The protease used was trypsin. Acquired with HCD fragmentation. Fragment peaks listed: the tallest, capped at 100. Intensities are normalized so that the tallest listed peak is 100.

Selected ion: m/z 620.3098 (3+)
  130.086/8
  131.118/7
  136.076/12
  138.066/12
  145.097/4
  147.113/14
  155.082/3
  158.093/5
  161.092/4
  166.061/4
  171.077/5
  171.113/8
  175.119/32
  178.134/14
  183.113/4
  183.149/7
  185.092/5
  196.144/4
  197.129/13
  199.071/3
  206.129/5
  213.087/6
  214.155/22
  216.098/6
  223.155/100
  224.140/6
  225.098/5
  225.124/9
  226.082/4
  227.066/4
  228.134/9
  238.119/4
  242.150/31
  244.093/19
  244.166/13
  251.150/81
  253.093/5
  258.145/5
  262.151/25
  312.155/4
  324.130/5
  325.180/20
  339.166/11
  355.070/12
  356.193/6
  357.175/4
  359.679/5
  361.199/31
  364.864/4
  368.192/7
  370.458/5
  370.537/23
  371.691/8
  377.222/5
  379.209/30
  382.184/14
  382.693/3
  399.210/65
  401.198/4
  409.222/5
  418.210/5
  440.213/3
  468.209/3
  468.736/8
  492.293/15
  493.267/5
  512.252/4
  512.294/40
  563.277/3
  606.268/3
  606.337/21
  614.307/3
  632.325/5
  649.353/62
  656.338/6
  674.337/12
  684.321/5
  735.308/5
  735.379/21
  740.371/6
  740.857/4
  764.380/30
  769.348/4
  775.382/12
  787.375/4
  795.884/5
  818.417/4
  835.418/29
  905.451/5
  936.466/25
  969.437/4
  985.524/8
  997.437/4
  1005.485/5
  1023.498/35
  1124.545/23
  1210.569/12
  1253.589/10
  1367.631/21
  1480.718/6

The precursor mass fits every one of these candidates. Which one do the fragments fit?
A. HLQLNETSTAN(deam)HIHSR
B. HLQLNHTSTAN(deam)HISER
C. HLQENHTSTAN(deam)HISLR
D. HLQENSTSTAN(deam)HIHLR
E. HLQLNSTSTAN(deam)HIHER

The peptide is HLQLNETSTAN(deam)HIHSR (A). Matched b and y ions per candidate: 27 for A, 10 for B, 5 for C, 5 for D and 10 for E.

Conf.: very strong
Peak annotations:
y1-NH3: 158.093
y1: 175.119
int LQ-CO: 214.155
int NE-CO: 216.098
a2: 223.155
int HS: 225.098
int NE-H2O: 226.082
int LN: 228.134
int LQ: 242.150
int NE: 244.093
b2: 251.150
int N(deam)H: 253.093
y2: 262.151
int AN(deam)H: 324.130
y5++: 325.180
int LNE-H2O: 339.166
int QLN: 356.193
int LNE: 357.175
b6-NH3++: 359.679
b3-H2O: 361.199
b6++: 368.192
b3: 379.209
y3-NH3: 382.184
y6++: 382.693
y3: 399.210
y7++: 418.210
y8++: 468.736
b4: 492.293
y9++: 512.252
y4: 512.294
b5: 606.337
parent-H2O+++: 614.307
y5-NH3: 632.325
y5: 649.353
y12++: 684.321
b6: 735.379
y13++: 740.857
y6: 764.380
y14-H2O++: 795.884
b7-H2O: 818.417
y7: 835.418
b8-H2O: 905.451
y8: 936.466
y9-H2O: 1005.485
y9: 1023.498
y10: 1124.545
b11: 1210.569
y11: 1253.589
y12: 1367.631
y13: 1480.718